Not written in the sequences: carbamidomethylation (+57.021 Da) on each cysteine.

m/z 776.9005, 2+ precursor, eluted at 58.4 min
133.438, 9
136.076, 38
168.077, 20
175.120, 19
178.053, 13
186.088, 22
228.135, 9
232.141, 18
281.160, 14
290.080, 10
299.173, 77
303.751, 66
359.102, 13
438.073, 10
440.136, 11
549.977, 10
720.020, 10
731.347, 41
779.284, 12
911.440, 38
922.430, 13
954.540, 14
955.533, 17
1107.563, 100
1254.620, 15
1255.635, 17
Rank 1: QGIFPVSYVQVCR 90%
Precursor mass error: -0.2 ppm; Share of listed intensity explained: 55%; Bonds covered: 5 of 12; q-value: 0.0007; Observed mass: 1551.786 Da; Order not shown by the fragments: Q1-G2, P5-V6, S7-C12
Fragment matches:
y9: 1107.563
b3: 299.173
y7: 911.440
imm. Y: 136.076
b2: 186.088
b2-H2O: 168.077
y1: 175.120
y10: 1254.620
b3-H2O: 281.160
int(VQ): 228.135

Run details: This one is from Equus caballus. The digesting enzyme was trypsin. Tandem mass spectra were obtained on Q Exactive HF.